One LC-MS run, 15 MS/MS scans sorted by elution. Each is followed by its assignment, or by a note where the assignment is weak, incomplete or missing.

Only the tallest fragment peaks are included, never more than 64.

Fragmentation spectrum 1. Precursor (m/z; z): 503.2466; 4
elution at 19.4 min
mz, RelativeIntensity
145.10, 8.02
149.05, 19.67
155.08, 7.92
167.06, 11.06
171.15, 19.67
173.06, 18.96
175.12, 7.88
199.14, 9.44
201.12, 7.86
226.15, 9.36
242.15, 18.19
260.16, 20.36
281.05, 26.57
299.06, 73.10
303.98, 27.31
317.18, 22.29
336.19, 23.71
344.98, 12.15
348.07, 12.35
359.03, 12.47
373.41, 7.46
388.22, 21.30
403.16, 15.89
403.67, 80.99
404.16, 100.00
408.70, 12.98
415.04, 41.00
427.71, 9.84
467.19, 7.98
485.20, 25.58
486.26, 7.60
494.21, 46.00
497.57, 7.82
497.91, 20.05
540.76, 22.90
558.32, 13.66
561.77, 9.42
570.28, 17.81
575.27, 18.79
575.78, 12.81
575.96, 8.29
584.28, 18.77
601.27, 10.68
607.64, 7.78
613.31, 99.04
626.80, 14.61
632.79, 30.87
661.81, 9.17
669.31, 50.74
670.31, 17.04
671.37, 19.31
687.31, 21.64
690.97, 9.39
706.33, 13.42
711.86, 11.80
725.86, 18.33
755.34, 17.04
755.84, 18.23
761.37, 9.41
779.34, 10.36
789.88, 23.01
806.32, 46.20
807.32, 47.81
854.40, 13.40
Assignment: GDP[+15.9949]GPRGERGEAGSP[+15.9949]GIAGP[+15.9949]K
How sure: 30%
Precursor neutral mass: 2008.957 Da
Peak annotations: 260.16 [y2+ +P[+15.9949]K]; 317.18 [y3+ +G]; 388.22 [y4+ +A]; 558.32 [y6+ +GI]; 671.37 [y7+ +P[+15.9949]]; 336.19 [y7++]; 613.31 [y19+++]; 173.06 [b2+ +GD]; 626.80 [b13++]; 670.31 [b14++ +S]; 755.34 [b16++ +P[+15.9949]G]; 584.28 [b19+++ +IAG]; 242.15 [y2-H2O+]; 755.84 [b16++ M+1]

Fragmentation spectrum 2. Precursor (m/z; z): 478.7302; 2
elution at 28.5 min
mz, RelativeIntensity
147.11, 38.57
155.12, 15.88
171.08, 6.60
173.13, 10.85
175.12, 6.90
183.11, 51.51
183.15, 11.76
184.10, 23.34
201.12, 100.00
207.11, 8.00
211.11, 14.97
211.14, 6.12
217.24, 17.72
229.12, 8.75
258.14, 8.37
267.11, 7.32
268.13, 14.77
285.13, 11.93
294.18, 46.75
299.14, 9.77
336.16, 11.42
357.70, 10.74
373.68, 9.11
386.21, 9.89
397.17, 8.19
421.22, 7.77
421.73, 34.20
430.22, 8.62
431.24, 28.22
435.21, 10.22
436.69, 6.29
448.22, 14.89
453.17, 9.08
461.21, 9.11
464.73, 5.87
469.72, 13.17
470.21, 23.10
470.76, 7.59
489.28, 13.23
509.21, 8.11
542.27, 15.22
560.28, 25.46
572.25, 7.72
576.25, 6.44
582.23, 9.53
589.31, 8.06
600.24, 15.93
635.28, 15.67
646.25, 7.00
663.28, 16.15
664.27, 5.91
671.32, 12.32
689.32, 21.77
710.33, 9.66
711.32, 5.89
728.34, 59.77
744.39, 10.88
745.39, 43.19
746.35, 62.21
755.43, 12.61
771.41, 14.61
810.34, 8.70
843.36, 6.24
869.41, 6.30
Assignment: D[-18.0106]LGEEHFK
How sure: 85%
PTMs: dehydration on D1; Formula: C43H61N11O14; Monoisotopic mass: 955.4399 Da; Backbone bonds with an ion: 7 of 7; From protein: Albumin (ALB, P02769); Precursor neutral mass: 955.446 Da; Order taken from the database: none
Peak annotations: 147.11 [y1+ +K]; 294.18 [y2+ +F]; 431.24 [y3+ +H]; 560.28 [y4+ +E]; 689.32 [y5+ +E]; 746.35 [y6+ +G]; 373.68 [y6++]; 430.22 [y7++ +L]; 211.11 [b2+ +D[-18.0106]L]; 268.13 [b3+ +G]; 397.17 [b4+ +E]; 663.28 [b6+ +EH]; 810.34 [b7+ +F]; 542.27 [y4-H2O+]; 671.32 [y5-H2O+]; 336.16 [y5-H2O++]; 728.34 [y6-H2O+]; 421.22 [y7-H2O++]; 183.11 [a2+]; 635.28 [a6+]; 470.21 [precursor-NH3++]; 267.11 [internal EH]; 285.13 [internal HF]; 453.17 [internal GEEH]

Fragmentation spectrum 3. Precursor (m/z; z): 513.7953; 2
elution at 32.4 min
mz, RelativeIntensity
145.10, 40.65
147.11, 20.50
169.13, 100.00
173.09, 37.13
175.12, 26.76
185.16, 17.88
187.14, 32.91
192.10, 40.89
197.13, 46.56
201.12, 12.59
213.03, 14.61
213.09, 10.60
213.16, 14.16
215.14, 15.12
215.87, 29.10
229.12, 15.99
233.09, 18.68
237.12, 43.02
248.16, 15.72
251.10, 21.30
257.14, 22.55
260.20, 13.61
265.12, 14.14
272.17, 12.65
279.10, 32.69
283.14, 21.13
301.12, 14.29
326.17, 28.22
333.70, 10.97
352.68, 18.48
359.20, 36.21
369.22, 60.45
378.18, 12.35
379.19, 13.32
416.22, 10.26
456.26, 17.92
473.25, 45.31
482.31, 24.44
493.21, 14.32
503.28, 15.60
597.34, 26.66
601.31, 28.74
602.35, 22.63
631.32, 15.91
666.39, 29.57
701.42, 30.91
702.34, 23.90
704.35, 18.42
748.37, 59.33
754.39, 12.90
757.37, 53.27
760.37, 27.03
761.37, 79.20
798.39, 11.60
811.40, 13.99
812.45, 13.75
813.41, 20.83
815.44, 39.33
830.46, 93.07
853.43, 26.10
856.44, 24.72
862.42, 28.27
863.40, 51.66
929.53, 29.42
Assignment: PVEVSPAVTK
How sure: 99%
PTMs: none; Formula: C46H79N11O15; Monoisotopic mass: 1025.5757 Da; Backbone bonds with an ion: 6 of 9; From protein: Spartin (SPART, A0JNJ3); Precursor neutral mass: 1025.576 Da; Order taken from the database: S5-V8
Peak annotations: 147.11 [y1+ +K]; 248.16 [y2+ +T]; 602.35 [y6+]; 701.42 [y7+ +V]; 830.46 [y8+ +E]; 929.53 [y9+ +V]; 197.13 [b2+ +PV]; 326.17 [b3+ +E]; 812.45 [y8-H2O+]; 456.26 [y9-H2O++]; 169.13 [a2+]

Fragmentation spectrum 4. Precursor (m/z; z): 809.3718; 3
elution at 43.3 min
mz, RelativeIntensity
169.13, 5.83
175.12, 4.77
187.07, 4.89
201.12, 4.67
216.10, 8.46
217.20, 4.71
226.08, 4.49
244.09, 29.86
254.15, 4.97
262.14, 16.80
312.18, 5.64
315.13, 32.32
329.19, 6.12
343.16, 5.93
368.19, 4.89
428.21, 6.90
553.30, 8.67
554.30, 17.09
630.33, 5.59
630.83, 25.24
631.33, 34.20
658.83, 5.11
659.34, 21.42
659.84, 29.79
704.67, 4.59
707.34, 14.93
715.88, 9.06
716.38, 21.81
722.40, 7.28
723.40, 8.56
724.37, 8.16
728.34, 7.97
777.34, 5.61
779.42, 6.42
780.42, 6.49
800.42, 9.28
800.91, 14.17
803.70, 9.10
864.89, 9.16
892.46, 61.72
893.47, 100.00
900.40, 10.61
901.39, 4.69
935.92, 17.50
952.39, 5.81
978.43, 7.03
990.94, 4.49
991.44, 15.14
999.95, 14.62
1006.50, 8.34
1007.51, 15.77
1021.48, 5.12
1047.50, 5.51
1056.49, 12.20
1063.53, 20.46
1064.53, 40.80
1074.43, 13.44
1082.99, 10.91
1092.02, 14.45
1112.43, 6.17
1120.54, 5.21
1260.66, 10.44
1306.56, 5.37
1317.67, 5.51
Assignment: NEAIQAAHDAVAQEGQ[+0.9840]C[+57.0215]RVDDK
How sure: 35%
Precursor neutral mass: 2425.094 Da
Peak annotations: 262.14 [y2+ +DK]; 978.43 [y8+]; 864.89 [y15++]; 900.40 [y16++ +A]; 935.92 [y17++ +A]; 999.95 [y18++ +Q]; 1056.49 [y19++ +I]; 704.67 [y19+++]; 1092.02 [y20++ +A]; 728.34 [y20+++]; 244.09 [b2+ +NE]; 315.13 [b3+ +A]; 428.21 [b4+ +I]; 1021.48 [b10+]; 1120.54 [b11+ +V]; 1082.99 [b20++]; 990.94 [y18-H2O++]; 991.44 [y18-NH3++]; 226.08 [b2-H2O+]; 216.10 [a2+]; 803.70 [precursor-NH3+++]

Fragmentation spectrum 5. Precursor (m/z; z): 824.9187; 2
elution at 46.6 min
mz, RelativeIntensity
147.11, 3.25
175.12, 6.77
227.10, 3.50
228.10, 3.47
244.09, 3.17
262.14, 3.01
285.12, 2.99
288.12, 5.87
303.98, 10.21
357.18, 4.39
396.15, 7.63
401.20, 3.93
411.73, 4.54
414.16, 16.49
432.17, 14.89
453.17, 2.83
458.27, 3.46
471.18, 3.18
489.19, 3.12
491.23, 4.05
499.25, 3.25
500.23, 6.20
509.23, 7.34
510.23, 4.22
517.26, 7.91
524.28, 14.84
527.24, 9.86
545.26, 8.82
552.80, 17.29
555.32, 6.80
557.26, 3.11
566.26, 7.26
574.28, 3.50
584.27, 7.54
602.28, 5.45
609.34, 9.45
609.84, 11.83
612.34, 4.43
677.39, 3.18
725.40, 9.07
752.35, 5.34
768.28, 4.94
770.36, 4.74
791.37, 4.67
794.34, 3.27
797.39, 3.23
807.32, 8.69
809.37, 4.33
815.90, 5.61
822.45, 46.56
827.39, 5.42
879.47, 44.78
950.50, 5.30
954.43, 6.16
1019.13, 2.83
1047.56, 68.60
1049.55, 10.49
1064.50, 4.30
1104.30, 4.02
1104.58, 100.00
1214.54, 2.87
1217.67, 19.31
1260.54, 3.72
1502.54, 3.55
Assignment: GSTGEIGPAGPP[+15.9949]GPP[+15.9949]GLR
How sure: 75%
Precursor neutral mass: 1647.823 Da
Peak annotations: 175.12 [y1+ +R]; 458.27 [y4+ +P[+15.9949]GL]; 555.32 [y5+ +P]; 612.34 [y6+ +G]; 725.40 [y7+ +P[+15.9949]]; 822.45 [y8+ +P]; 879.47 [y9+ +G]; 950.50 [y10+ +A]; 1047.56 [y11+ +P]; 524.28 [y11++]; 1104.58 [y12+ +G]; 552.80 [y12++]; 1217.67 [y13+ +I]; 609.34 [y13++]; 432.17 [b5+]; 545.26 [b6+ +I]; 602.28 [b7+ +G]; 770.36 [b9+ +PA]; 827.39 [b10+ +G]; 228.10 [b3-H2O+]; 285.12 [b4-H2O+]; 414.16 [b5-H2O+]; 527.24 [b6-H2O+]; 584.27 [b7-H2O+]; 752.35 [b9-H2O+]; 809.37 [b10-H2O+]; 517.26 [a6+]; 574.28 [a7+]; 288.12 [internal TGE]; 401.20 [internal TGEI]; 609.84 [y13++ M+1]

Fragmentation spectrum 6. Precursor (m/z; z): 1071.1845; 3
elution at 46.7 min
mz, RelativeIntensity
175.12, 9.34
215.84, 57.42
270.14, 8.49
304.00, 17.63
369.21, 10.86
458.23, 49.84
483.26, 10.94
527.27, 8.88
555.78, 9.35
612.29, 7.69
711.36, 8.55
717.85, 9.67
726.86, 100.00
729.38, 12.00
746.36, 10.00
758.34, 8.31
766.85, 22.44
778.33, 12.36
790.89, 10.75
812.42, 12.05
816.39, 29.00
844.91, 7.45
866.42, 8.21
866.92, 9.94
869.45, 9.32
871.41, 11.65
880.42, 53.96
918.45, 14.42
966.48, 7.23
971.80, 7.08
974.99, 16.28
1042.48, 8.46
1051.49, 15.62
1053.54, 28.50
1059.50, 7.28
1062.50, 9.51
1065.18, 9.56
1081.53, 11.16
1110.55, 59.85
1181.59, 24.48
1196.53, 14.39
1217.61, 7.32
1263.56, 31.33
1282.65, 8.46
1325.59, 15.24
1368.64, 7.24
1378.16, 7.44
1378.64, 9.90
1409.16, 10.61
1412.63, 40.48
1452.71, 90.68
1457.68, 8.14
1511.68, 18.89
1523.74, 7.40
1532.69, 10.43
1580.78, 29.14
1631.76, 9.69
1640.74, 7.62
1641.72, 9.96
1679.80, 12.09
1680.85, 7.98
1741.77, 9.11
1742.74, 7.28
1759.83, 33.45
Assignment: GPSGPP[+15.9949]GPDGNKGEP[+15.9949]GVVGAP[+15.9949]GTAGPSGPSGLPGER
How sure: 35%
Precursor neutral mass: 3210.532 Da
Peak annotations: 175.12 [y1+ +R]; 458.23 [y4+ +PGE]; 812.42 [y8+]; 869.45 [y9+ +G]; 1053.54 [y11+ +PS]; 527.27 [y11++]; 1110.55 [y12+ +G]; 555.78 [y12++]; 1181.59 [y13+ +A]; 1282.65 [y14+ +T]; 1452.71 [y16+ +P[+15.9949]G]; 726.86 [y16++]; 1523.74 [y17+ +A]; 1580.78 [y18+ +G]; 790.89 [y18++]; 918.45 [y21++ +GVV]; 974.99 [y22++ +P[+15.9949]]; 1217.61 [y27++]; 778.33 [b9+]; 1263.56 [b14+]; 1532.69 [b17+ +P[+15.9949]GV]; 766.85 [b17++]; 1631.76 [b18+ +V]; 816.39 [b18++]; 844.91 [b19++ +G]; 1759.83 [b20+ +A]; 880.42 [b20++]; 1051.49 [b24++]; 717.85 [y16-H2O++]; 966.48 [y22-NH3++]; 1059.50 [b12-H2O+]; 758.34 [b17-NH3++]; 871.41 [b20-H2O++]; 1042.48 [b24-H2O++]; 1368.64 [b32-H2O++]; 1065.18 [precursor-H2O+++]; 270.14 [internal P[+15.9949]GV]; 369.21 [internal P[+15.9949]GVV]

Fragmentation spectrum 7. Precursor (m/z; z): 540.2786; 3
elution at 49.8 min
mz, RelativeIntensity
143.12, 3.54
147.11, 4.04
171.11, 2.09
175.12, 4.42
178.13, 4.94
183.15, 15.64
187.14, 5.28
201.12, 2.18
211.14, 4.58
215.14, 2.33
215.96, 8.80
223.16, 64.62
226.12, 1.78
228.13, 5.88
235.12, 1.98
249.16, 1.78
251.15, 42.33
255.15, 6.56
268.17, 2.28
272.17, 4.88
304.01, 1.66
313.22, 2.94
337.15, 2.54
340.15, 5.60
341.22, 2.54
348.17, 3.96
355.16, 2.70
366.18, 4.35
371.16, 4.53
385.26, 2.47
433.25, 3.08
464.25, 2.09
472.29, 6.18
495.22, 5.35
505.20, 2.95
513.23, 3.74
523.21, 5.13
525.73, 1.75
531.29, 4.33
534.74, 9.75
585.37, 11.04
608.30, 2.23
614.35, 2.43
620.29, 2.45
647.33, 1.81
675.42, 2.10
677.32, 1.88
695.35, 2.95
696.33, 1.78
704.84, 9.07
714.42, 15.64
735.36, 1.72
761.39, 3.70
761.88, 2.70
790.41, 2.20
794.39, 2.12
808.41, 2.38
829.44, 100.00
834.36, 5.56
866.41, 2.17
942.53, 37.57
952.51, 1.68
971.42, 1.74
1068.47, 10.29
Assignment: PLGIGLPHSENNQDK
How sure: 80%
Precursor neutral mass: 1617.814 Da
Peak annotations: 147.11 [y1+ +K]; 834.36 [y7+]; 971.42 [y8+ +H]; 1068.47 [y9+ +P]; 534.74 [y9++]; 704.84 [y13++]; 761.39 [y14++ +L]; 211.14 [b2+ +PL]; 268.17 [b3+ +G]; 525.73 [y9-H2O++]; 696.33 [y13-NH3++]; 183.15 [a2+]

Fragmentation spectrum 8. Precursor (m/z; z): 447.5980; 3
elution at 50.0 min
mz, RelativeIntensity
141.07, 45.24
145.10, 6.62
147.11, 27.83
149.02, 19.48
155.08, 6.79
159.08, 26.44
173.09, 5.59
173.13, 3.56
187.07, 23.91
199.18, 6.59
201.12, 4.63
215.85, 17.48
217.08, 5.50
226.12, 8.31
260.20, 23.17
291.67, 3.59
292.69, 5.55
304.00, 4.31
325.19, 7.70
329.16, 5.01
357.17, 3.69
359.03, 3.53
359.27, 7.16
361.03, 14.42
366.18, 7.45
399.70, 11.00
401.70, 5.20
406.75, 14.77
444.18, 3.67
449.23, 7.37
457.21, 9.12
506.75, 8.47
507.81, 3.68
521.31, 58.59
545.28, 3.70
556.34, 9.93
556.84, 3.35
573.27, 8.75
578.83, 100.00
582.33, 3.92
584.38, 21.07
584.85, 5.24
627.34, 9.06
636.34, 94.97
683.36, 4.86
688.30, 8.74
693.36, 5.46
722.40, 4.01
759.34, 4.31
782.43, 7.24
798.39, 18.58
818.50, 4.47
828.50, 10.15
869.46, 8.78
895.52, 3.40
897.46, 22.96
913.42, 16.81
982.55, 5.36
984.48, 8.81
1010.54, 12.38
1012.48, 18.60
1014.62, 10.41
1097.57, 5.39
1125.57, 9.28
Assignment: DAGLKNGVPAVGLK with an M+2 precursor
How sure: 50%
Precursor neutral mass: 1339.772 Da (M+2 peak)
Peak annotations: 147.11 [y1+ +K]; 260.20 [y2+ +L]; 584.38 [y6+]; 292.69 [y6++]; 187.07 [b2+ +DA]; 159.08 [a2+]

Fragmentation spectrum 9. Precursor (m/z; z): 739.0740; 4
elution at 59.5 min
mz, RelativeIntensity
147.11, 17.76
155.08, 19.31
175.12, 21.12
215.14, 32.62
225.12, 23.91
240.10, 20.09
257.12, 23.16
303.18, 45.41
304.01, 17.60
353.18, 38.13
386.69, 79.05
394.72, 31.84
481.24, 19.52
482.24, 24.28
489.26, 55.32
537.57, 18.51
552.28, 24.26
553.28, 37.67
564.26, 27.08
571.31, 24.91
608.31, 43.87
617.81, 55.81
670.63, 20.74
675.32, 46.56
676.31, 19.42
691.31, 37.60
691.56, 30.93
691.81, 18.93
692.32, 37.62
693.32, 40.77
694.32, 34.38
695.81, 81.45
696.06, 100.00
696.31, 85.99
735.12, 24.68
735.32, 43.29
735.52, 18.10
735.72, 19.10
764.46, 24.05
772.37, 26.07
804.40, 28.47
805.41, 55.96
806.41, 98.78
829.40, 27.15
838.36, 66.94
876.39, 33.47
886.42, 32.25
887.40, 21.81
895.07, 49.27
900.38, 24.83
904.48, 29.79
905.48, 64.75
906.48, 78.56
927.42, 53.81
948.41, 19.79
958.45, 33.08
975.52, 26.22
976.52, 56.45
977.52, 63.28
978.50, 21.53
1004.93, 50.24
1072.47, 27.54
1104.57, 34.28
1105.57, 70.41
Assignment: GDPGLGERDWASEC[+57.0215]GHGVGEGGPGEWAGR with an M+1 precursor
How sure: 90%
PTMs: carbamidomethylation on C14; Formula: C123H178N40O44S; Monoisotopic mass: 2951.2641 Da; Backbone bonds with an ion: 11 of 28; From protein: Tankyrase 1 binding protein 1 (TNKS1BP1, A0A3Q1N4H7); Precursor neutral mass: 2952.267 Da (M+1 peak); Order taken from the database: G1-D2, G4-L5, G6-V18, G19-E20, G24-E25, A27-G28
Peak annotations: 175.12 [y1+ +R]; 303.18 [y3+ +AG]; 489.26 [y4+ +W]; 675.32 [y6+ +GE]; 772.37 [y7+ +P]; 386.69 [y7++]; 829.40 [y8+ +G]; 886.42 [y9+ +G]; 1072.47 [y11+ +GE]; 838.36 [y24+++]; 895.07 [y26+++ +GL]; 927.42 [y27+++ +P]; 695.81 [y27++++]; 696.06 [y27++++ M+1]; 696.31 [y27++++ M+2]

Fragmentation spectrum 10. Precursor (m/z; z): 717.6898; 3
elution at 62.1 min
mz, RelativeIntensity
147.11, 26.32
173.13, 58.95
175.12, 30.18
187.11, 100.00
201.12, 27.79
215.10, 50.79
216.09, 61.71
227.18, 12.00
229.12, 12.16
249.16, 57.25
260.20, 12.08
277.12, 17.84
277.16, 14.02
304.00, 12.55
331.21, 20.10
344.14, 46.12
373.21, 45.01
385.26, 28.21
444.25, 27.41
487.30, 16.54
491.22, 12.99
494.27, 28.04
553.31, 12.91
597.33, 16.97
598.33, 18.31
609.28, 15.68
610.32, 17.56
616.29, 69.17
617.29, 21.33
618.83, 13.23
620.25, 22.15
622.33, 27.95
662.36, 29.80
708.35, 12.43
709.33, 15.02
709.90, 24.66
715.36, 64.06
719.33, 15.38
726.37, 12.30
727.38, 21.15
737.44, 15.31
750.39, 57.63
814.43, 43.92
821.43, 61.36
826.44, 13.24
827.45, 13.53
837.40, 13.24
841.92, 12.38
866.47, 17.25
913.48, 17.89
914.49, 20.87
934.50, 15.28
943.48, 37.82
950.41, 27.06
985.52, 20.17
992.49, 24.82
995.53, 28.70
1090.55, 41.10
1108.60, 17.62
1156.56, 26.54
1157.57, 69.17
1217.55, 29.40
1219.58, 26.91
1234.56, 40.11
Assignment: LAK[+58.0055]VDATEESDLAQQYGVR
How sure: 30%
Precursor neutral mass: 2150.048 Da
Peak annotations: 175.12 [y1+ +R]; 331.21 [y3+ +GV]; 494.27 [y4+ +Y]; 622.33 [y5+ +Q]; 750.39 [y6+ +Q]; 821.43 [y7+ +A]; 1217.55 [b11+]; 609.28 [b11++]

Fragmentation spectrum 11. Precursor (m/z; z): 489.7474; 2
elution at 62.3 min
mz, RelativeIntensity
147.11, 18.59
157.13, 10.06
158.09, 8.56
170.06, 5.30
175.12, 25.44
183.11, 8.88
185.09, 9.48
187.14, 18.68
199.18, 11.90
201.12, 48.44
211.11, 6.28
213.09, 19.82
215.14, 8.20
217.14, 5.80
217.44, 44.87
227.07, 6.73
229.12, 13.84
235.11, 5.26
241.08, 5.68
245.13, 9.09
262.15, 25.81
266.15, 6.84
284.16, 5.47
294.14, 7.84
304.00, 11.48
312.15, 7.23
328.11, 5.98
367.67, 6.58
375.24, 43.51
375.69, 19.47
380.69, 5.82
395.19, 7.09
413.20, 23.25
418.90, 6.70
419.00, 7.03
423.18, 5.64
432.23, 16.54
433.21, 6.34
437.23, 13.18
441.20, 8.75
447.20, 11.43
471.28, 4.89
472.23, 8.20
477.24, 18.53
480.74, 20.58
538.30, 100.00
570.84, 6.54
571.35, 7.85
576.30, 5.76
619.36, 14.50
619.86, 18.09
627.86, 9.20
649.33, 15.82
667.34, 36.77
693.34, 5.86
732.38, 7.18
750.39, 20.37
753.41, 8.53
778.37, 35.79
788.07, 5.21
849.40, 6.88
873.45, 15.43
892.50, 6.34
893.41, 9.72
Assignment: DLT[-18.0106]EYLSR
How sure: 90%
PTMs: dehydration on T3; Formula: C43H67N11O15; Monoisotopic mass: 977.4818 Da; Backbone bonds with an ion: 7 of 7; Precursor neutral mass: 977.480 Da; Order taken from the database: none
Peak annotations: 175.12 [y1+ +R]; 262.15 [y2+ +S]; 375.24 [y3+ +L]; 538.30 [y4+ +Y]; 667.34 [y5+ +E]; 375.69 [y6++ +T[-18.0106]]; 432.23 [y7++ +L]; 229.12 [b2+ +DL]; 312.15 [b3+ +T[-18.0106]]; 441.20 [b4+ +E]; 158.09 [y1-NH3+]; 245.13 [y2-NH3+]; 649.33 [y5-H2O+]; 211.11 [b2-H2O+]; 294.14 [b3-H2O+]; 423.18 [b4-H2O+]; 201.12 [a2+]; 284.16 [a3+]; 413.20 [a4+]; 480.74 [precursor-H2O++]; 185.09 [internal T[-18.0106]E-CO]; 213.09 [internal T[-18.0106]E]

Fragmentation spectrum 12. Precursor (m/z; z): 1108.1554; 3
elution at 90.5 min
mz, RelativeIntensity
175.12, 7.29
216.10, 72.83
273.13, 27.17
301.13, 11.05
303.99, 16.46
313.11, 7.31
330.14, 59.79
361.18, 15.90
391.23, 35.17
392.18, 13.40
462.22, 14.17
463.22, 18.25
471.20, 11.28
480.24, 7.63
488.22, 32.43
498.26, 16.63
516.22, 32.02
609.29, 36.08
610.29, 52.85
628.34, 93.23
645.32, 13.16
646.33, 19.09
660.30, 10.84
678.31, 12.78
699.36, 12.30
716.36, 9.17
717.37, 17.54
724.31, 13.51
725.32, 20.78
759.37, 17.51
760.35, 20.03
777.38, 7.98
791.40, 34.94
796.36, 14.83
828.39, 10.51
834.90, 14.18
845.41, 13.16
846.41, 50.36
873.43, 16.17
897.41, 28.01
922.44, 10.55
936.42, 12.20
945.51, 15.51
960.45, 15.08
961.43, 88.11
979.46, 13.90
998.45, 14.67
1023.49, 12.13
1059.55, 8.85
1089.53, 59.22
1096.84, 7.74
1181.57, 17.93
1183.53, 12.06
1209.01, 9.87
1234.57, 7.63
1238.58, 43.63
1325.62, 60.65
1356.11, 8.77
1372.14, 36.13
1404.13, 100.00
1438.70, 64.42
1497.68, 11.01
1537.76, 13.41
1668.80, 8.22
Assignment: SQNWPENTNFC[+57.0215]FEPEHM[+15.9949]VNPIQTDPFK
How sure: 75%
Runners-up: SQNWPENTNFC[+57.0215]FEP[+15.9949]EHMVNPIQTDPFK - 15%
These differ only in where the modification sits.
From protein: Microtubule-associated protein 4 (MAP4, P36225); Precursor neutral mass: 3321.444 Da
Peak annotations for the first candidate: 391.23 [y3+ +PFK]; 945.51 [y8+]; 1059.55 [y9+ +N]; 1668.80 [y14+]; 834.90 [y14++]; 1183.53 [y19++]; 1404.13 [y23++]; 998.45 [y24+++ +W]; 216.10 [b2+ +SQ]; 330.14 [b3+ +N]; 516.22 [b4+ +W]; 777.38 [y13-H2O++]; 313.11 [b3-NH3+]; 488.22 [a4+]

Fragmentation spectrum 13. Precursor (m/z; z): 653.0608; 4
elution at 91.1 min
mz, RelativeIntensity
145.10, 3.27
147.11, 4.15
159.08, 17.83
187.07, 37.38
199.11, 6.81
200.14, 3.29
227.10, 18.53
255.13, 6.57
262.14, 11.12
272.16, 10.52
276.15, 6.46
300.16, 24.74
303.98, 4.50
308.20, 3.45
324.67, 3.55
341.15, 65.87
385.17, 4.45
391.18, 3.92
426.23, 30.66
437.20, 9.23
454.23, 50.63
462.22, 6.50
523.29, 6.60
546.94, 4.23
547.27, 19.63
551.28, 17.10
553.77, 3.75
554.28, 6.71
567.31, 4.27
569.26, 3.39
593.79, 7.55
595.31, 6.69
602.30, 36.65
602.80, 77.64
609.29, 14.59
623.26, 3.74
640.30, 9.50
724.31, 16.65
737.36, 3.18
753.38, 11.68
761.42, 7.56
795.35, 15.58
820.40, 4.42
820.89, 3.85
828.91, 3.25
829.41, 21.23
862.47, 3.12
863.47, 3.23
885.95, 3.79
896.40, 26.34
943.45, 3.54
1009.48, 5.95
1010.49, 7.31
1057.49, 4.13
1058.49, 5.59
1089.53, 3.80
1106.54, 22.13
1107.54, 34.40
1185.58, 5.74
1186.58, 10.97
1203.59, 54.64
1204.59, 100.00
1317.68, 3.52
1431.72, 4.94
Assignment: GKDAPSATMMSKPEAPLSSLM[+15.9949]AEDK with an M+1 precursor
How sure: 80%
Precursor neutral mass: 2608.214 Da (M+1 peak)
Peak annotations: 147.11 [y1+ +K]; 262.14 [y2+ +D]; 391.18 [y3+ +E]; 462.22 [y4+ +A]; 896.40 [y8+]; 1009.48 [y9+ +L]; 1106.54 [y10+ +P]; 553.77 [y10++]; 554.28 [y10++ M+1]; 1010.49 [y9+ M+1]; 1107.54 [y10+ M+1]

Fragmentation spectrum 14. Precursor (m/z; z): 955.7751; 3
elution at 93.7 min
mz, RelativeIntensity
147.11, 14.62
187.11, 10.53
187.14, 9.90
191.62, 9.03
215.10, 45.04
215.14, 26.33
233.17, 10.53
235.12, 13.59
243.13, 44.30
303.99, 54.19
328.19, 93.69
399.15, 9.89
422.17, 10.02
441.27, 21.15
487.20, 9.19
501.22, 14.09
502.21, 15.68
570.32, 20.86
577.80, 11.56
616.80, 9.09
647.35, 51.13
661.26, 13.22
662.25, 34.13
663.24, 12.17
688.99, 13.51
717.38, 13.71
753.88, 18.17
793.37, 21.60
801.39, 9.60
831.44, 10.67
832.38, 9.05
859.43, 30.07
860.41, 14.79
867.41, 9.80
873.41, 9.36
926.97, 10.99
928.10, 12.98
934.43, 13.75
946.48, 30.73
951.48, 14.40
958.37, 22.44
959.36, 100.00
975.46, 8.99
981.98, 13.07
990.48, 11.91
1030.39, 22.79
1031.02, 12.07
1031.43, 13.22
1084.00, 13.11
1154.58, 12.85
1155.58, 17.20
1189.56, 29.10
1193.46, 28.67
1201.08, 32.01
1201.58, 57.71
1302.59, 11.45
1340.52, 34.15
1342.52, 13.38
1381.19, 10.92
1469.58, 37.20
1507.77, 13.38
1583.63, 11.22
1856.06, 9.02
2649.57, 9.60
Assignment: LEEDPDGEEGSSIPWNHLPDPEVFR with an M+1 precursor
How sure: 90%
PTMs: none; Formula: C126H182N32O45; Monoisotopic mass: 2863.2937 Da; Backbone bonds with an ion: 6 of 24; From protein: Zinc finger protein 24 (ZNF24, A0ABI0NTK4); Precursor neutral mass: 2864.303 Da (M+1 peak); Order taken from the database: L1-E2, E3-D4, P5-E8, E9-I13, P14-L18, P19-D20, P21-R25
Peak annotations: 647.35 [y5+]; 859.43 [y7+ +PD]; 753.88 [y12++]; 990.48 [y17++]; 1189.56 [y21++]; 243.13 [b2+ +LE]; 487.20 [b4+ +ED]; 981.98 [y17-NH3++]; 1302.59 [y23-H2O++]; 215.14 [a2+]

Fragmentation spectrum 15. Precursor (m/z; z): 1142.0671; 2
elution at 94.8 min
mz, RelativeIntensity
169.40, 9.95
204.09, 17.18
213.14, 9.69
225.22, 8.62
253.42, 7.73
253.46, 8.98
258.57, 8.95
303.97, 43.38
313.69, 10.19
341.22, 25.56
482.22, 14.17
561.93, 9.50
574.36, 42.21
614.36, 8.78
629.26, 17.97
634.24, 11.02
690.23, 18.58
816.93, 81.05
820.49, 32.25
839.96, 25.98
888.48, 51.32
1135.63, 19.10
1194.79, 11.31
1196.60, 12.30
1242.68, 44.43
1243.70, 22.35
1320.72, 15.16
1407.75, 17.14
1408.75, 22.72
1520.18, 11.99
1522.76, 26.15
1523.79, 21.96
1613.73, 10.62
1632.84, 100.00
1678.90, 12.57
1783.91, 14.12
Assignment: ELEQM[+15.9949]LDSGQSEVFVSNILK with an M+1 precursor
How sure: 90%
PTMs: oxidation on M5; Formula: C98H160N24O36S; Monoisotopic mass: 2281.1148 Da; Backbone bonds with an ion: 6 of 19; From protein: Syntaxin-4 (STX4, Q3SWZ3); Precursor neutral mass: 2282.120 Da (M+1 peak); Order taken from the database: E1-L6, G9-Q10, S11-V13, F14-V15, S16-K20
Peak annotations: 574.36 [y5+]; 820.49 [y7+ +FV]; 1135.63 [y10+ +SEV]; 1320.72 [y12+ +GQ]; 1407.75 [y13+ +S]; 1522.76 [y14+ +D]; 482.22 [b4-H2O+]; 629.26 [b5-H2O+]; 341.22 [internal NIL]; 1408.75 [y13+ M+1]

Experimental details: The material is from Bos taurus. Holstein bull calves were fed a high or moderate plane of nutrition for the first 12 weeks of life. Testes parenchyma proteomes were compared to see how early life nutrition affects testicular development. Recorded for this sample: material: testes parenchyma. The peptides result from digestion with trypsin. The mass spectrometer used was Q Exactive, with HCD as the fragmentation method.